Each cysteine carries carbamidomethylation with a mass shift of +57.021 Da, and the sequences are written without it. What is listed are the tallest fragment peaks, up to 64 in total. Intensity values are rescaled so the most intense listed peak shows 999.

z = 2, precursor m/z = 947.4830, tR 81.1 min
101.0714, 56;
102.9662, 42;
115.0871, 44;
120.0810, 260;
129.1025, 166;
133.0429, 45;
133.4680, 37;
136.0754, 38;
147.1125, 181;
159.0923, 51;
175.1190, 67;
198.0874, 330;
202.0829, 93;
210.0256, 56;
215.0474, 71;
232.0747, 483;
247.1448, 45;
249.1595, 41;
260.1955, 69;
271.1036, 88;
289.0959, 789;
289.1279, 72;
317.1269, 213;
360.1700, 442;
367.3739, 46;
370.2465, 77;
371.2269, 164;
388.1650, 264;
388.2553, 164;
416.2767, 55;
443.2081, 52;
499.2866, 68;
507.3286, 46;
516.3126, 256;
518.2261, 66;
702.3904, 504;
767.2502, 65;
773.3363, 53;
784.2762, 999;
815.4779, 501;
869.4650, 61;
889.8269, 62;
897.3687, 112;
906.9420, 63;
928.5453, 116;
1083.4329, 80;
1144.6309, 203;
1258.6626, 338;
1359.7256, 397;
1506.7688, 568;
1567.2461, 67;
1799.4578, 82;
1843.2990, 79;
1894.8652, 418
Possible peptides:
#1 ACGVFTNSEILWQQIK - near certain
Modifications: only the fixed ones
Formula: C85H132N22O25S
Calculated monoisotopic mass: 1892.9455 Da
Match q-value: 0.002
Termini: one end was not made by the enzyme
Ions assigned: y1 at 147.1125 | y2 at 260.1955 | y3 at 388.2553 | y4 at 516.3126 | y5 at 702.3904 | y6 at 815.4779 | y9 at 1144.6309 | y10 at 1258.6626 | y11 at 1359.7256 | b2 at 232.0747 | b3 at 289.0959 | b4 at 388.1650 | y1-H2O at 129.1025 | y3-H2O at 370.2465 | y3-NH3 at 371.2269 | y4-NH3 at 499.2866 | a4 at 360.1700 | int NS at 202.0829 | int VF at 247.1448 | int CGV at 317.1269 | Imm-Q at 101.0714 | Imm-F at 120.0810 | Imm-C(cam) at 133.0429 | Imm-W at 159.0923

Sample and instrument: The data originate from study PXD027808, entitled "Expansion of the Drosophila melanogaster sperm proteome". The sample was obtained from Drosophila melanogaster. Recorded for this sample: strain: w1118; material: sperm from seminal vesicles; time: 7 days old; medium: cornmeal medium. Digestion was done with trypsin. Mass spectrometer used: Q Exactive.